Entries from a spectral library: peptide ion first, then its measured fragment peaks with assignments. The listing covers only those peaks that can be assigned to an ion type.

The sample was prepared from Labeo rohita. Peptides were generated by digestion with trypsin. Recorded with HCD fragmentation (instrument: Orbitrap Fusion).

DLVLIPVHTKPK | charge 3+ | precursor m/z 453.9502
```text
110.070,54 immonium H
129.101,179 y(1)-H2O
130.085,92 y(1)-NH3
147.112,190 y(1)
201.122,1000 a(2)
226.153,20 y(2)-H2O
229.116,275 b(2)
244.164,80 y(2)
296.680,42 y(5)-H2O^2
305.686,117 y(5)^2
328.186,34 b(3)
334.185,77 int(PVH)
346.216,20 y(6)-H2O^2
349.196,44 int(HTK-H2O)
355.220,18 y(6)^2
367.206,63 int(HTK)
372.259,40 y(3)
394.740,73 y(7)-H2O^2
403.745,437 y(7)^2
435.233,58 int(PVHT)
460.282,123 y(8)^2
473.307,38 y(4)
563.326,141 int(PVHTK)
566.362,31 y(10)^2
592.350,24 y(5)-H2O
610.362,158 y(5)
709.429,49 y(6)
788.469,30 y(7)-H2O
806.481,459 y(7)
919.569,65 y(8)
```
Confidence: 99%

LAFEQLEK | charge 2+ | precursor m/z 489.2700
```text
101.070,218 immonium Q
102.054,106 immonium E
120.080,1000 immonium F
129.101,716 y(1)-H2O
130.085,192 y(1)-NH3
147.111,596 y(1)
157.132,856 a(2)
185.127,545 b(2)
387.163,197 int(FEQ-H2O)
389.235,163 y(3)
405.172,193 int(FEQ)
500.273,121 y(4)-NH3
517.292,133 y(4)
646.340,303 y(5)
793.402,894 y(6)
864.445,682 y(7)
```
Confidence: 99%

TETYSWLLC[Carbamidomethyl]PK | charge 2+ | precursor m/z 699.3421
```text
102.054,116 immonium E
129.101,451 y(1)-H2O
130.085,223 y(1)-NH3
136.074,551 immonium Y
147.111,330 y(1)
159.090,158 immonium W
203.100,1000 a(2)
231.095,967 b(2)
244.164,570 y(2)
314.131,258 b(3)-H2O
332.142,361 b(3)
404.192,481 y(3)
517.275,345 y(4)
630.359,229 y(5)
816.434,421 y(6)
903.468,872 y(7)
1066.526,376 y(8)
1167.572,724 y(9)
```
Confidence: 99%

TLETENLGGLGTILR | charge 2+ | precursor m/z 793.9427
```text
102.054,78 immonium E
175.117,238 y(1)
187.143,853 a(2)
215.137,355 b(2)
344.182,117 b(3)
559.354,221 y(5)
729.455,255 y(7)
786.476,1000 y(8)
899.567,225 y(9)
1013.597,462 y(10)
1142.637,222 y(11)
1243.697,255 y(12)
1355.682,132 y(13)-NH3
1372.709,256 y(13)
```
Confidence: 99%